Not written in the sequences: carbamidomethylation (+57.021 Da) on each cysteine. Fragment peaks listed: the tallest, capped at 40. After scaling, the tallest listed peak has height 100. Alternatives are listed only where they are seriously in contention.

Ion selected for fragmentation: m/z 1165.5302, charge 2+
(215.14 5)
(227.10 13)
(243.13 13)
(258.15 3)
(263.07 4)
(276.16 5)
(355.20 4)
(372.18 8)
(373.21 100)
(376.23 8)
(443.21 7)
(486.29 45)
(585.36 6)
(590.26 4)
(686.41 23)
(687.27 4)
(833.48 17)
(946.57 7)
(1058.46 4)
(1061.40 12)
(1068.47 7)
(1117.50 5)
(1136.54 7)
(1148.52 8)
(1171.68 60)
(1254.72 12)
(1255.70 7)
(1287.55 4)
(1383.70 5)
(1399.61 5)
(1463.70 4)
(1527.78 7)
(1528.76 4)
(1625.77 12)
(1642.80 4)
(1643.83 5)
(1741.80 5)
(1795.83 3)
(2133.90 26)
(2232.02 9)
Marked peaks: {"276.16": "y(2) +EK", "373.21": "y(3) +P", "486.29": "y(4) +L", "585.36": "y(5) +V", "686.41": "y(6) +T", "833.48": "y(7) +F", "946.57": "y(8) +L", "1171.68": "y(10) +PQ", "243.13": "b(2) +IE", "372.18": "b(3) +E", "443.21": "b(4) +A", "590.26": "b(5) +M[+15.9949]", "258.15": "y(2)-H2O", "355.20": "y(3)-H2O", "1254.72": "y(11)-H3PO4", "687.27": "b(6)-H2O", "1061.40": "b(10)-H3PO4", "1399.61": "b(13)-H3PO4", "215.14": "a(2)", "227.10": "internal-PE", "263.07": "internal-M[+15.9949]D"}
Suggested sequence: IEEAM[+15.9949]DGSET[+79.9663]PQLFTVLPEK, fairly confident / IEEAM[+15.9949]DGS[+79.9663]ETPQLFTVLPEK, doubtful
The doubt is over which residue is modified.
Modified residues: oxidation on M5 and phosphorylation on T10
Calculated mass: 2329.0437 Da
Error: +0.9 ppm
Explained intensity: 72%
Bonds covered: 12 of 19
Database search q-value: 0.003
Source protein: Splicing factor 3B subunit 2 (SF3B2, Q13435)
Neutral mass: 2329.046 Da

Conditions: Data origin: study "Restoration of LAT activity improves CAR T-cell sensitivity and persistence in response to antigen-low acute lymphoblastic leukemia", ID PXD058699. The sample is from Homo sapiens. Cleaved with trypsin. Instrument used: Q Exactive HF-X. Processing: isotope clusters collapsed and converted to charge 1; other peaks left as measured.